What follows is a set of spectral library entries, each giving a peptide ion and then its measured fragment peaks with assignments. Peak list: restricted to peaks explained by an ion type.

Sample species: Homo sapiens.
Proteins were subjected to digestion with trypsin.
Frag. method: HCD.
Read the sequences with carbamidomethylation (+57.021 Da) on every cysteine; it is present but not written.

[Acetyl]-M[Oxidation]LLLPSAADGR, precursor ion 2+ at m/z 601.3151
899.491:99 (y9)
786.410:190 (y8)
673.326:670 (y7)
656.301:24 (y7-NH3)
655.314:34 (y7-H2O)
576.270:58 (y6)
489.237:23 (y5)
442.191:31 (internal-PSAAD)
416.220:79 (b3)
388.227:26 (a3)
347.169:22 (y3)
327.168:28 (internal-PSAA)
303.137:597 (b2)
275.143:36 (a2)
256.128:33 (internal-PSA)
232.140:410 (y2)
227.175:78 (internal-LL)
215.115:20 (y2-NH3)
199.180:121 (internal-LL-CO)
190.053:999 (b1)
175.119:105 (y1)
162.057:22 (a1)
158.093:28 (y1-NH3)
Confidence: 99%